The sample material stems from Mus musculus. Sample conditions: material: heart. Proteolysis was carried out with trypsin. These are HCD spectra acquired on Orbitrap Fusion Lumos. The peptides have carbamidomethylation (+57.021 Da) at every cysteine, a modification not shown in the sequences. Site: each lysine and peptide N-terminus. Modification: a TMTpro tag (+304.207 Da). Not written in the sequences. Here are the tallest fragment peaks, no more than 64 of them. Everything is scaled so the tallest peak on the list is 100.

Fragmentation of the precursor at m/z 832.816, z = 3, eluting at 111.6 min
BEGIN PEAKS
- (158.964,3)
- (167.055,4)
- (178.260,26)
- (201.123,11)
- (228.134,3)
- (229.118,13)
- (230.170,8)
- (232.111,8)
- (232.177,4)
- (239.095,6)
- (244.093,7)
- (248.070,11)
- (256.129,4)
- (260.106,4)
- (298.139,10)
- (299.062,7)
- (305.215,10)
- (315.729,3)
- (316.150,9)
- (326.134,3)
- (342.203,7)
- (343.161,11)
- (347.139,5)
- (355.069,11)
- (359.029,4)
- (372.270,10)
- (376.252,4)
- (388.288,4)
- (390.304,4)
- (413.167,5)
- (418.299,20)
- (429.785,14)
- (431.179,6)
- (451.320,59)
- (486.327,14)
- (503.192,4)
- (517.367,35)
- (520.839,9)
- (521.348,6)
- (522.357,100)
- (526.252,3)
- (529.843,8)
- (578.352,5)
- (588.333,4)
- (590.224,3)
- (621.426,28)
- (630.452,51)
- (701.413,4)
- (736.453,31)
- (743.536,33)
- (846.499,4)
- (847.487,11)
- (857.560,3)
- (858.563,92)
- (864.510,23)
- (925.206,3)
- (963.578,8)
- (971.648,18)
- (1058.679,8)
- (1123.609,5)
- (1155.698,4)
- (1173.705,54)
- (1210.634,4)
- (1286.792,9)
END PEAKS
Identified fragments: 201.12 -> int. LS, 228.13 -> int. VQ, 229.12 -> int. LD, 232.11 -> int. CV-CO, 244.09 -> int. QD, 248.07 -> int. SC, 260.11 -> int. CV, 298.14 -> int. DLS-H2O, 305.22 -> cleaved tag, 316.15 -> int. DLS, 342.20 -> int. LLD, 343.16 -> int. VQD, 347.14 -> int. SCV, 390.30 -> a1, 418.30 -> b1, 431.18 -> int. DLSD, 451.32 -> y1, 503.19 -> int. CVQD, 517.37 -> b2, 522.36 -> y2, 621.43 -> y3, 630.45 -> b3, 736.45 -> y4, 743.54 -> b4, 846.50 -> y5-H2O, 847.49 -> y5-NH3, 858.56 -> b5, 864.51 -> y5, 963.58 -> y6, 971.65 -> b6, 1058.68 -> b7, 1123.61 -> y7, 1155.70 -> b8-H2O, 1173.71 -> b8, 1210.63 -> y8, 1286.79 -> b9
Rank 1: LVLLDLSDISCVQDVAK
Confidence: firm
PTMs: only the fixed ones
Share of listed intensity explained: 80%
Backbone bonds with an ion: 16 of 16
Taxon: Mus musculus